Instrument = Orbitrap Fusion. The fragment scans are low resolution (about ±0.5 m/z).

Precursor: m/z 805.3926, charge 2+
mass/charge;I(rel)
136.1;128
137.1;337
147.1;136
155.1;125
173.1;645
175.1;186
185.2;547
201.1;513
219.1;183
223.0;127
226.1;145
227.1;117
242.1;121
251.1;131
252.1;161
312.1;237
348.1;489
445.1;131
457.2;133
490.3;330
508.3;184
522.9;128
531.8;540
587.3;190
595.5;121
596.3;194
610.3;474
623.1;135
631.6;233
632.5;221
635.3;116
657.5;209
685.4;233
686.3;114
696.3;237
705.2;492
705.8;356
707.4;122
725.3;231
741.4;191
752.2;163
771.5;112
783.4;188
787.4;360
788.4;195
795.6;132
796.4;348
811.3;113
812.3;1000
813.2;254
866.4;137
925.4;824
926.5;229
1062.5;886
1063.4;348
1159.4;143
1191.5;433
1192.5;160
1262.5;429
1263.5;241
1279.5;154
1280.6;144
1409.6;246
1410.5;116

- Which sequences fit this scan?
  * TVFAEHISDEC[Carbamidomethyl]K[Label:13C(6)15N(2)]R[Label:13C(6)15N(4)], 99%

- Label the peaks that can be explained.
  185.2 y1 | 610.3 y4 | 725.3 y5 | 812.3 y6 | 925.4 y7 | 1062.5 y8 | 531.8 y8(2+) | 1191.5 y9 | 596.3 y9(2+) | 1262.5 y10 | 1409.6 y11 | 705.2 y11(2+) | 201.1 b2 | 348.1 b3 | 685.4 b6 | 522.9 y8-18(2+) | 587.3 y9-18(2+) | 173.1 a2 | 796.4 prec-18(2+) | 686.3 b6+i | 813.2 y6+i | 926.5 y7+i | 1063.4 y8+i | 1192.5 y9+i | 1263.5 y10+i | 1410.5 y11+i

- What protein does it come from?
  Large ribosomal subunit protein uL3 (RPL3, P39023), residues 104 to 116.

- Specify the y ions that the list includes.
  y1, y4, y5, y6, y7, y8, y9, y10 and y11.